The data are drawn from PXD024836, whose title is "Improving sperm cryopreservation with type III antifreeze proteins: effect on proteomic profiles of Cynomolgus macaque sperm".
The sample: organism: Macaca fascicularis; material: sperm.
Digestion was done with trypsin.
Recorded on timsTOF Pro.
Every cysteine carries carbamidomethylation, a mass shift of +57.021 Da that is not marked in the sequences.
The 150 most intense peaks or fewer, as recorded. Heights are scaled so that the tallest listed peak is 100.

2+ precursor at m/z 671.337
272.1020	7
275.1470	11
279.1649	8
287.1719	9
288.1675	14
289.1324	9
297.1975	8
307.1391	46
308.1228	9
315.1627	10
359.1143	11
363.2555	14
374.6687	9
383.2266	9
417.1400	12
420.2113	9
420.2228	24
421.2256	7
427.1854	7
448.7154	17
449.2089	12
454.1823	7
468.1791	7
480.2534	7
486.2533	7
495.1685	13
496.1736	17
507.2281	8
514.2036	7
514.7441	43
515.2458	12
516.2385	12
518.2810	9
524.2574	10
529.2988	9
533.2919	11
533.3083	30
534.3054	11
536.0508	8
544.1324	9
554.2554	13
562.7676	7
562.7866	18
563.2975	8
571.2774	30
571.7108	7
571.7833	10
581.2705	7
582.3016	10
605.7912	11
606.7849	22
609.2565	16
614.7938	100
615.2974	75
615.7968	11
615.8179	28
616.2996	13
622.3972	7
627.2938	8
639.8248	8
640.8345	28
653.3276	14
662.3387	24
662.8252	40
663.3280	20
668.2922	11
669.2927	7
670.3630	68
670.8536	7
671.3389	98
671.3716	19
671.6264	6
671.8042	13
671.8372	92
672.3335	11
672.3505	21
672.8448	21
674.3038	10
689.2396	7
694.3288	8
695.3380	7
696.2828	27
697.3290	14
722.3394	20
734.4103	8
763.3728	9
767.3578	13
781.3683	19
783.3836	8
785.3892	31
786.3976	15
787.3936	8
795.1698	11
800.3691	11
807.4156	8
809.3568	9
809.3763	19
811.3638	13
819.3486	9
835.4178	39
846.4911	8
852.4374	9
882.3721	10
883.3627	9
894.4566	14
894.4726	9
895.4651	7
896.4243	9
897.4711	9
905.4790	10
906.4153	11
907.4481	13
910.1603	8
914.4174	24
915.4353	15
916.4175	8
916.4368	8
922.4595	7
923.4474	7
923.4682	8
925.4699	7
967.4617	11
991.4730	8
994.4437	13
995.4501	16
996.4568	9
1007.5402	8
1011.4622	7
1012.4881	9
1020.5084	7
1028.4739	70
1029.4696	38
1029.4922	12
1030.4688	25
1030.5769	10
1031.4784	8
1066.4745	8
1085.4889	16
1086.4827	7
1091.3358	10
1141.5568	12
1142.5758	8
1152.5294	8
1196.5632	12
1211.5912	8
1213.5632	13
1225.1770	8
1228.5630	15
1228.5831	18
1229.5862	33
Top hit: ISLNEDHLLCK
Assignment confidence: very strong, 99%
Elemental formula: C57H96N16O19S
Matched intensity: 44%
Peaks accounted for: y2-H2O 289.1324 | y2 307.1391 | int(SLN) 315.1627 | int(NED) 359.1143 | y3 420.2228 | y3 isotope 421.2256 | y7-H2O(2+) 448.7154 | y7-NH3(2+) 449.2089 | int(NEDH) 496.1736 | y8(2+) 514.7441 | y8(2+) isotope 515.2458 | b9(2+) 518.2810 | int(HLLC) 524.2574 | y4 533.3083 | y9-NH3(2+) 562.7676 | y9(2+) 571.2774 | y9(2+) isotope 571.7833 | y10-H2O(2+) 605.7912 | y10(2+) 614.7938 | y10(2+) isotope 615.2974 | y10(2+) 2nd isotope 615.7968 | y10(2+) 3rd isotope 616.2996 | y5-NH3 653.3276 | precursor-H2O(2+) 662.3387 | precursor-NH3(2+) 662.8252 | precursor-NH3(2+) isotope 663.3280 | precursor(2+) 671.3389 | y6 785.3892 | y6 isotope 786.3976 | b7 809.3763 | a8 894.4566 | a8 isotope 895.4651 | y7-H2O 896.4243 | y7 914.4174 | b8 922.4595 | b8 isotope 923.4682 | y8-NH3 1011.4622 | y8 1028.4739 | y8 isotope 1029.4696 | y8 2nd isotope 1030.4688 | y8 3rd isotope 1031.4784 | y9 1141.5568 | y10-NH3 1211.5912 | y10 1228.5831